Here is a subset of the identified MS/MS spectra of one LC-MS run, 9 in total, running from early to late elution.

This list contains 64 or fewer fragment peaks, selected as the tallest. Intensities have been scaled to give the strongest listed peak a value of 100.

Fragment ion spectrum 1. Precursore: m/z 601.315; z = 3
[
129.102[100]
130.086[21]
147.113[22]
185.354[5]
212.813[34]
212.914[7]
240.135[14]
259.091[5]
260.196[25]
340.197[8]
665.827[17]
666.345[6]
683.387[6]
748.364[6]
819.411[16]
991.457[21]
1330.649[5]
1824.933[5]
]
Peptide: KQSKPNKGDATEEEIK
Estimated confidence: 90%
Theoretical neutral mass: 1800.9218 Da
Protein's organism: Dreissena polymorpha
Order not shown by the fragments: K1-K4, P5-N6, G8-D9, A10-E14
What each peak is: 147.113 = y1 +K; 260.196 = y2 +I; 819.411 = y7; 991.457 = y9 +GD; 1330.649 = y12 +PNK; 665.827 = y12(2+); 683.387 = b6; 129.102 = y1-H2O; 130.086 = y1-NH3; 240.135 = b2-NH3; 259.091 = int(EE); 340.197 = int(KPN)

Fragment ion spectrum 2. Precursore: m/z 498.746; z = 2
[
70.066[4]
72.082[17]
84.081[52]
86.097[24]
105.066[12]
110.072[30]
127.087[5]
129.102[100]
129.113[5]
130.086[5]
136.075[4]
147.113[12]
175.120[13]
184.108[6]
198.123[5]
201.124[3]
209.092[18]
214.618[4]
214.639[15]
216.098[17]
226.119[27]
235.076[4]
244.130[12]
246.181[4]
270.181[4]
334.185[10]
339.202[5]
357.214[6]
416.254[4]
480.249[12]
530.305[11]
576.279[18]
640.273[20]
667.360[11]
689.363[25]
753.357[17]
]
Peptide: DKLC[Carbamidomethyl]SM[Oxidation]VK
Estimated confidence: 99%
Theoretical neutral mass: 995.4780 Da
Protein's organism: Dreissena polymorpha
Order not shown by the fragments: D1-K2, S5-M6
What each peak is: 147.113 = y1 +K; 246.181 = y2 +V; 480.249 = y4 +SM[Oxidation]; 640.273 = y5 +C[Carbamidomethyl]; 753.357 = y6 +L; 244.130 = b2 +DK; 357.214 = b3 +L; 129.102 = y1-H2O; 130.086 = y1-NH3; 576.279 = y5-CH4SO; 689.363 = y6-CH4SO; 226.119 = b2-H2O; 339.202 = b3-H2O; 72.082 = V immonium; 84.081 = K-NH3 immonium; 86.097 = L/I immonium

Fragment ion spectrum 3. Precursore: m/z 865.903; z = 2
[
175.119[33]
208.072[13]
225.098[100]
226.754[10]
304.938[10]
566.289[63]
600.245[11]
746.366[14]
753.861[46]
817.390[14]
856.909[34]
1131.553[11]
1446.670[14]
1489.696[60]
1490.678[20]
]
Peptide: SHPYDTGRAPMQQSR
Estimated confidence: 90%
Theoretical neutral mass: 1729.7955 Da
Protein's organism: Dreissena polymorpha
Order not shown by the fragments: S1-H2, P3-D5, T6-R8, P10-S14
What each peak is: 175.119 = y1 +R; 746.366 = y6; 817.390 = y7 +A; 1131.553 = y10 +TGR; 566.289 = y10(2+); 753.861 = y13(2+) +PYD; 225.098 = b2 +SH; 600.245 = b5 +PYD; 1489.696 = y13-NH3; 856.909 = parent-H2O(2+)

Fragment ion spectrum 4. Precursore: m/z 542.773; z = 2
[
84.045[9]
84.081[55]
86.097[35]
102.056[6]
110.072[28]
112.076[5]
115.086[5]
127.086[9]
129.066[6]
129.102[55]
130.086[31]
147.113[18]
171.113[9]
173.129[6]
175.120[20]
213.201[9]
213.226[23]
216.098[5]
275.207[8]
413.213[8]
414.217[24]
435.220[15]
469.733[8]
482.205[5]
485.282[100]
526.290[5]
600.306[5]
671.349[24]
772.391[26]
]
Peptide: AGSPTADPNVR
Estimated confidence: 99%
Theoretical neutral mass: 1083.5309 Da
Protein's organism: Dreissena polymorpha
Order not shown by the fragments: A1-G2, P8-V10
What each peak is: 175.120 = y1 +R; 485.282 = y4 +PNV; 600.306 = y5 +D; 671.349 = y6 +A; 772.391 = y7 +T; 435.220 = y8(2+) +P; 129.066 = b2 +AG; 216.098 = b3 +S; 469.733 = y9-H2O(2+)

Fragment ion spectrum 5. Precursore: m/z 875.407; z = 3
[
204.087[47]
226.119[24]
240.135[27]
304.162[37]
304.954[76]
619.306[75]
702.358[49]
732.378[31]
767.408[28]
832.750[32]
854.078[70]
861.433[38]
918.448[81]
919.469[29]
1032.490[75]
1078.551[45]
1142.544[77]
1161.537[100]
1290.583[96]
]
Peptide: AM[Oxidation]REVVEM[Oxidation]LDKEENGELSVEER
Estimated confidence: 90%
Theoretical neutral mass: 2623.2105 Da
Protein's organism: Dreissena polymorpha
Order not shown by the fragments: A1-V6, E7-K11, S18-E20, E21-R22
What each peak is: 304.162 = y2 +ER; 619.306 = y5 +SVE; 732.378 = y6 +L; 861.433 = y7 +E; 918.448 = y8 +G; 1032.490 = y9 +N; 1161.537 = y10 +E; 1290.583 = y11 +E; 702.358 = b6; 767.408 = b7-CH4SO; 1142.544 = b10-CH4SO; 854.078 = parent-CH4SO(3+)

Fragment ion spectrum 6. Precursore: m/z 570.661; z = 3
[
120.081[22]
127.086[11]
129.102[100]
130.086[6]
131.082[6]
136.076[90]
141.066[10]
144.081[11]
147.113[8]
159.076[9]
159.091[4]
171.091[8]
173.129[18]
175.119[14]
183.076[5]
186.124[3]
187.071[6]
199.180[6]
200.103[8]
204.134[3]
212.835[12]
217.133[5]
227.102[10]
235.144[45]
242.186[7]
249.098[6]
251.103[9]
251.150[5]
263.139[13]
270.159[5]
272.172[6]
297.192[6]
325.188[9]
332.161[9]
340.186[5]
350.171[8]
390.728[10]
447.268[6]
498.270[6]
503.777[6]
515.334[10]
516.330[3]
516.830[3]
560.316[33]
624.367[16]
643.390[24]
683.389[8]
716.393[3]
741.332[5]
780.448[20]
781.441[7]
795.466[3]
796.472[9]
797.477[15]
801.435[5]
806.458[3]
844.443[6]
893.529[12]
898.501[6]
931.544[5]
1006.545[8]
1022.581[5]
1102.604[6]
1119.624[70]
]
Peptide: VYSIKPELHQNLRL
Estimated confidence: 99%
Theoretical neutral mass: 1708.9624 Da
Protein's organism: Dreissena polymorpha
Order not shown by the fragments: V1-Y2, N11-L14
What each peak is: 515.334 = y4; 643.390 = y5 +Q; 780.448 = y6 +H; 390.728 = y6(2+); 893.529 = y7 +L; 447.268 = y7(2+); 1022.581 = y8 +E; 1119.624 = y9 +P; 560.316 = y9(2+); 624.367 = y10(2+) +K; 263.139 = b2 +VY; 350.171 = b3 +S; 1102.604 = y9-NH3; 332.161 = b3-H2O; 781.441 = b13-NH3(2+); 235.144 = a2; 227.102 = int(PE); 242.186 = int(IK); 251.103 = int(YS); 251.150 = int(LH); 340.186 = int(PEL); 136.076 = Y immonium

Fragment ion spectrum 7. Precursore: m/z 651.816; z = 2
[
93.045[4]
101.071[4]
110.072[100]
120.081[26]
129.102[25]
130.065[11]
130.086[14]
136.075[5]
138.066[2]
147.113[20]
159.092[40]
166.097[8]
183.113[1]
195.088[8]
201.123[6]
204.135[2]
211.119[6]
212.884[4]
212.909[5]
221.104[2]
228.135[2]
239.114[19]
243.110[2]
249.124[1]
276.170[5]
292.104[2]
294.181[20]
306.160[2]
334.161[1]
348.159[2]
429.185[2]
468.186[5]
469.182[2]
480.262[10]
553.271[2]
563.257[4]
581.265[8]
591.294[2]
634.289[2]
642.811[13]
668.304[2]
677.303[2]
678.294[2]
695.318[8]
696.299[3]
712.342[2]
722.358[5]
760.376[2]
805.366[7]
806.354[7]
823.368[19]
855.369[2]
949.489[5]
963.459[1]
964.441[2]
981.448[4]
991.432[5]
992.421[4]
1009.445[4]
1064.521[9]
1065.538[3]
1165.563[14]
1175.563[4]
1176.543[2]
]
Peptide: HTDNLNQWFK
Estimated confidence: 99%
Theoretical neutral mass: 1301.6153 Da
Protein's organism: Dreissena polymorpha
Order not shown by the fragments: none
What each peak is: 147.113 = y1 +K; 294.181 = y2 +F; 480.262 = y3 +W; 722.358 = y5 +NQ; 949.489 = y7 +NL; 1064.521 = y8 +D; 1165.563 = y9 +T; 239.114 = b2 +HT; 468.186 = b4 +DN; 581.265 = b5 +L; 695.318 = b6 +N; 348.159 = b6(2+); 823.368 = b7 +Q; 1009.445 = b8 +W; 129.102 = y1-H2O; 130.086 = y1-NH3; 276.170 = y2-H2O; 591.294 = y4-NH3; 221.104 = b2-H2O; 563.257 = b5-H2O; 677.303 = b6-H2O; 678.294 = b6-NH3; 805.366 = b7-H2O; 806.354 = b7-NH3; 991.432 = b8-H2O; 992.421 = b8-NH3; 211.119 = a2; 553.271 = a5; 981.448 = a8; 642.811 = parent-H2O(2+); 228.135 = int(NL); 243.110 = int(NQ); 429.185 = int(NQW); 101.071 = Q immonium; 110.072 = H immonium; 120.081 = F immonium; 159.092 = W immonium

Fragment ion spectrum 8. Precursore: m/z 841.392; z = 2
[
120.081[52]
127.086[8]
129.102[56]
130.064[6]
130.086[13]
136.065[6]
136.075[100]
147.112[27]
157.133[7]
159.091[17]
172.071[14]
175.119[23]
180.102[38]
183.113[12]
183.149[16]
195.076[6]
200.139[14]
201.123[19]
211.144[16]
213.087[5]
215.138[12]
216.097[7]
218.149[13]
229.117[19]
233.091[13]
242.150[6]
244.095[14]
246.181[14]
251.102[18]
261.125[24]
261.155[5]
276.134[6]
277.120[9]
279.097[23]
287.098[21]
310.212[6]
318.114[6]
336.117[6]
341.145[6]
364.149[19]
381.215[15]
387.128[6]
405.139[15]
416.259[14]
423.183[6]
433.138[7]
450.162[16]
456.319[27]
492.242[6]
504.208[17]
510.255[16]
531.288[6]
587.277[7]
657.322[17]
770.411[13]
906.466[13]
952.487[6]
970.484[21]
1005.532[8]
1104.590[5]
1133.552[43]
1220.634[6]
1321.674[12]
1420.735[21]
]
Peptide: YDGNVYEALFEYAK
Estimated confidence: 99%
Theoretical neutral mass: 1680.7672 Da
Protein's organism: Dreissena polymorpha
Order not shown by the fragments: Y1-D2, E7-A8
What each peak is: 147.112 = y1 +K; 218.149 = y2 +A; 381.215 = y3 +Y; 510.255 = y4 +E; 657.322 = y5 +F; 770.411 = y6 +L; 970.484 = y8 +EA; 1133.552 = y9 +Y; 279.097 = b2 +YD; 336.117 = b3 +G; 450.162 = b4 +N; 129.102 = y1-H2O; 130.086 = y1-NH3; 200.139 = y2-H2O; 201.123 = y2-NH3; 492.242 = y4-H2O; 952.487 = y8-H2O; 433.138 = b4-NH3; 251.102 = a2; 172.071 = int(GN); 277.120 = int(FE); 287.098 = int(DGN); 364.149 = int(YEA); 120.081 = F immonium; 136.075 = Y immonium

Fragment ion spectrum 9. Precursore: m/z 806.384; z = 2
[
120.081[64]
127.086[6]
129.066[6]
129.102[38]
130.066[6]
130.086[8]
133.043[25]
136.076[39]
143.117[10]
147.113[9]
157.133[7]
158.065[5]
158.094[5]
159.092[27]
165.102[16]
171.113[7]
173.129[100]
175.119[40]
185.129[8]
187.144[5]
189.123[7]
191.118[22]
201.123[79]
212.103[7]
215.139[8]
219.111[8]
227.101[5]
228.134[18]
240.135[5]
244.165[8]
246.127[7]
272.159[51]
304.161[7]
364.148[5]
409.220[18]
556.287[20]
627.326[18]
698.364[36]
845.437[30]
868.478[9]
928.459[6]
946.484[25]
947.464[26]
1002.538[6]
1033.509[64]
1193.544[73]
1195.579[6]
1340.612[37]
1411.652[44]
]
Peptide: TVAFC[Carbamidomethyl]STFAAFFSR
Estimated confidence: 99%
Theoretical neutral mass: 1610.7551 Da
Order not shown by the fragments: T1-V2, F12-S13
What each peak is: 175.119 = y1 +R; 409.220 = y3 +FS; 556.287 = y4 +F; 627.326 = y5 +A; 698.364 = y6 +A; 845.437 = y7 +F; 946.484 = y8 +T; 1033.509 = y9 +S; 1193.544 = y10 +C[Carbamidomethyl]; 1340.612 = y11 +F; 1411.652 = y12 +A; 201.123 = b2 +TV; 272.159 = b3 +A; 158.094 = y1-NH3; 928.459 = y8-H2O; 173.129 = a2; 244.165 = a3; 143.117 = int(VA-CO); 171.113 = int(VA); 191.118 = int(AF-CO); 219.111 = int(AF); 120.081 = F immonium; 133.043 = C(cam) immonium

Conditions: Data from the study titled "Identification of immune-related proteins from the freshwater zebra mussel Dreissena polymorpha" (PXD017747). The sample is from Dreissena polymorpha. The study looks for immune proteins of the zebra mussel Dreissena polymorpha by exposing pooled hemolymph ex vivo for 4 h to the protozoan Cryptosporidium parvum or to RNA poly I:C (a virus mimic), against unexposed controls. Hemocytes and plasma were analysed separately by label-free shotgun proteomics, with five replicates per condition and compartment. The proteins underwent trypsin digestion. Acquisition was done on Q Exactive HF.